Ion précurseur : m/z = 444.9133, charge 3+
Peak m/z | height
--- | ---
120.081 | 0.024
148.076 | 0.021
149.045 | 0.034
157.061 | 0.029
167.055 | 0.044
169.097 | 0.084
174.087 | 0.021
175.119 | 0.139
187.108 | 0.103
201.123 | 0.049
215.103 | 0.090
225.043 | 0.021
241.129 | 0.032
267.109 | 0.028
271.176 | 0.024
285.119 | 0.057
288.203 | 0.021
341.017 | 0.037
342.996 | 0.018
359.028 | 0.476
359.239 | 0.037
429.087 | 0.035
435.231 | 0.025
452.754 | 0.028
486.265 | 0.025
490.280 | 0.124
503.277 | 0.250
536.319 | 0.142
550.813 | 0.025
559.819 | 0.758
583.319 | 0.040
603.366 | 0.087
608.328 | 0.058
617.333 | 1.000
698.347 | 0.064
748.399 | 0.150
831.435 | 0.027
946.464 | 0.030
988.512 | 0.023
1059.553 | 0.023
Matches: {"VDITRPDTFIR": "99%"}
Elemental formula: C59H97N17O18
Intensity explained: 66%
Backbone bonds with an ion: 8 of 10
Species: Homo sapiens
Observed mass: 1331.718 Da
Explained peaks:
617.333: y10²⁺
559.819: y9²⁺
503.277: y8²⁺
748.399: y6
536.319: y4
175.119: y1
187.108: a2
215.103: b2
608.328: y10-H2O²⁺
452.754: y7²⁺
486.265: internal DITR
550.813: y9-H2O²⁺
271.176: y2-NH3
120.081: Imm-F
988.512: y8-NH3
288.203: y2

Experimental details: Species: Homo sapiens. Fragmentation was done with HCD.